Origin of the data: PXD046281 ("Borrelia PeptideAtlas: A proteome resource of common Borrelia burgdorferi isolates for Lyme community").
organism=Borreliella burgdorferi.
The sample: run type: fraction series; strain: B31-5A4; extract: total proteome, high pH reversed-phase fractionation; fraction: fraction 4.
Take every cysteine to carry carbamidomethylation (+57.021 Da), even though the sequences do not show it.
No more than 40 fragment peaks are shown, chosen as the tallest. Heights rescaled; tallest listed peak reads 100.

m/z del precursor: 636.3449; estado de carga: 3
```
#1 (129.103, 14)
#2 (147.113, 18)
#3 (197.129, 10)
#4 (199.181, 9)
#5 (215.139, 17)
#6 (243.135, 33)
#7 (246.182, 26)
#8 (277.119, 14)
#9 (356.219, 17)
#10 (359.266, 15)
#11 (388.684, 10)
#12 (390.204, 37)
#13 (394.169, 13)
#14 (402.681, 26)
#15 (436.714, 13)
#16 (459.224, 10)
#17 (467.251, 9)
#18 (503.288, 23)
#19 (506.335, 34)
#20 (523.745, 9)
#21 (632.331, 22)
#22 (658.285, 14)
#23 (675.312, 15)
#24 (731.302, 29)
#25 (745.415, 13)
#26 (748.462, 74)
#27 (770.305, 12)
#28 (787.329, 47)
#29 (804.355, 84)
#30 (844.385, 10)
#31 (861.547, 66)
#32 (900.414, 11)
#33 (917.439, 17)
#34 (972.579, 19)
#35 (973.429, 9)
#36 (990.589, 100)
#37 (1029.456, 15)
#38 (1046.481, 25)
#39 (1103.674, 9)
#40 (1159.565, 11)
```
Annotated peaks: no ion series assigned
Best candidate: no confident match